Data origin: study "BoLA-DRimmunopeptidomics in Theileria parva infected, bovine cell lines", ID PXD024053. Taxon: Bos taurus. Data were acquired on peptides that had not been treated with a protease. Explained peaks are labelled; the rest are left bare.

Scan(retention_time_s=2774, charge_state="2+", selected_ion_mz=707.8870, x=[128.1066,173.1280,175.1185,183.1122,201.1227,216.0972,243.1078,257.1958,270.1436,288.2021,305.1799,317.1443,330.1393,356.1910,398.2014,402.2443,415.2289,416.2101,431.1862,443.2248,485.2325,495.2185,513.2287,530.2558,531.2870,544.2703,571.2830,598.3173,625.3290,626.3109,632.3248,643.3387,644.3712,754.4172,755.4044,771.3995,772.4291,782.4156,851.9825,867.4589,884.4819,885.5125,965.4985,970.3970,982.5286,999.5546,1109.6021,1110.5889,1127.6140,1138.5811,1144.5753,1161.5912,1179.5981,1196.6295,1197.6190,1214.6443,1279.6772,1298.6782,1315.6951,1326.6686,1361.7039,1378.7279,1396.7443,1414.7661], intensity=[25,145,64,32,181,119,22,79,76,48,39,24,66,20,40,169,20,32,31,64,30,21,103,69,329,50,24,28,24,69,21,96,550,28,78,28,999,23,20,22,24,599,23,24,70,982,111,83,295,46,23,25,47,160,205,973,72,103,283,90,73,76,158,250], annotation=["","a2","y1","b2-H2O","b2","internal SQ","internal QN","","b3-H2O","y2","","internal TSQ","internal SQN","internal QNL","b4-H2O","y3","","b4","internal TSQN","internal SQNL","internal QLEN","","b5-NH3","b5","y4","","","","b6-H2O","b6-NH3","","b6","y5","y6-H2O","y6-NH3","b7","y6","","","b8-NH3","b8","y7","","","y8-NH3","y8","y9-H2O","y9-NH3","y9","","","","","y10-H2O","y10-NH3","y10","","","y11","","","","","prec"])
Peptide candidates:
1. VTSQNLQLENLR (99%)
PTMs: none
Error: +1.3 ppm
Intensity explained: 87%
Measured neutral mass: 1413.759 Da
Order not fixed by the main ion series: none